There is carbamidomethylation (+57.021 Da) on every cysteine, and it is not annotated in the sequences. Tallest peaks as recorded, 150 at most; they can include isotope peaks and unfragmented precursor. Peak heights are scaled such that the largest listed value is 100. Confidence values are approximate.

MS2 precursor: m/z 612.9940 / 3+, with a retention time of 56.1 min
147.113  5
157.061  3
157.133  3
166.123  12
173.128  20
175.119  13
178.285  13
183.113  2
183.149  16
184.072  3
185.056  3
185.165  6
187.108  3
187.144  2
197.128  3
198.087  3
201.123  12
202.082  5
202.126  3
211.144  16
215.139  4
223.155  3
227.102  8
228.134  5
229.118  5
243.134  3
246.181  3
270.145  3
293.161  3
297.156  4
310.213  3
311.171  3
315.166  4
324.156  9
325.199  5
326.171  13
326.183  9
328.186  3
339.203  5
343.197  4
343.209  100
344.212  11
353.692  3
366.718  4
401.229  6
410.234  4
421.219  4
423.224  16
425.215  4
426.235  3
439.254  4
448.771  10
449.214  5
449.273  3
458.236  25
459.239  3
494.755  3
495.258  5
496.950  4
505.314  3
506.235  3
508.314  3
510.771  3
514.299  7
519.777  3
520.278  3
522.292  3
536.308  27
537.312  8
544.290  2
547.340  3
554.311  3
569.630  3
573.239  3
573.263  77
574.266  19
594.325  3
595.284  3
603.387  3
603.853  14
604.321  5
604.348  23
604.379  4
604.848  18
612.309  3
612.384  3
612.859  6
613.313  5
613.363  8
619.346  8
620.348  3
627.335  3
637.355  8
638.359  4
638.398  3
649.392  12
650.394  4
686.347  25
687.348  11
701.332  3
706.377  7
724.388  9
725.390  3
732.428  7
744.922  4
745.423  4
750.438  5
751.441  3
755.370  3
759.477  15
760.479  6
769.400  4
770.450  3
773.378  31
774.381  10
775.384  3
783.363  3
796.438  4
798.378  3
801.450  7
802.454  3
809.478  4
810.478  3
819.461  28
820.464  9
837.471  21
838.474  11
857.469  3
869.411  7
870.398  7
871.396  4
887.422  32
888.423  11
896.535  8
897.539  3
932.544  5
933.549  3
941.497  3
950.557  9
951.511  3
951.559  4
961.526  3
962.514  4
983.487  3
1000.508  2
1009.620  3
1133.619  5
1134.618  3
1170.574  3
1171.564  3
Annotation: 175.12: y1 +R | 343.21: y3 +PA | 458.24: y4 +D | 573.26: y5 +D | 686.35: y6 +I | 773.38: y7 +S | 887.42: y8 +N | 1000.51: y9 +L | 211.14: b2 +IP | 536.31: b5 +PEV | 649.39: b6 +L | 750.44: b7 +T | 837.47: b8 +S | 950.56: b9 +L | 325.20: y3-H2O | 326.18: y3-NH3 | 755.37: y7-H2O | 869.41: y8-H2O | 870.40: y8-NH3 | 983.49: y9-NH3 | 1170.57: y11-H2O | 732.43: b7-H2O | 819.46: b8-H2O | 932.54: b9-H2O | 1133.62: b11-H2O | 183.15: a2 | 508.31: a5 | 809.48: a8 | 173.13: internal SL-CO | 183.11: internal SL-H2O | 184.07: internal NS-H2O | 187.14: internal LT-CO | 197.13: internal LT-H2O | 201.12: internal SL | 202.08: internal NS | 215.14: internal LT | 227.10: internal PE | 228.13: internal LN | 229.12: internal EV | 297.16: internal SLN-H2O | 315.17: internal SLN | 324.16: internal PPE | 326.17: internal PEV | 423.22: internal PPEV | 439.25: internal PEVL | 627.34: internal PEVLTS | 637.36: internal PPEVLT | 202.13: internal SL 13C | 344.21: y3 13C | 459.24: y4 13C | 537.31: b5 13C | 574.27: y5 13C | 638.36: internal PPEVLT 13C | 650.39: b6 13C | 687.35: y6 13C | 751.44: b7 13C | 774.38: y7 13C | 775.38: y7 13C2 | 810.48: a8 13C | 820.46: b8-H2O 13C | 838.47: b8 13C | 871.40: y8-NH3 13C | 888.42: y8 13C | 933.55: b9-H2O 13C | 951.56: b9 13C | 1134.62: b11-H2O 13C
Rank 1: IPPEVLTSLNSIDDPAR
P(correct): 98%
Alternative assignments: -
PTMs: none
Precursor mass error: -1.5 ppm
Bonds covered: 12 of 16
Neutral mass: 1835.960 Da
Residues whose order the peaks leave open: I1-P2, P3-V5, P15-A16

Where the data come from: Sample species: Escherichia coli. The sample: run type: fraction series; strain: K12; material: affinity pull-down eluate from cell lysate; genotype: SPA-tagged nusG; treatment: anti-FLAG pull-down, bait NusG; extract: sulfo-SDA crosslinked tryptic peptides, peptide size exclusion fraction; fraction: SEC fraction 08. The sample was digested using trypsin. The mass spectrometer used for acquisition was Orbitrap Fusion Lumos.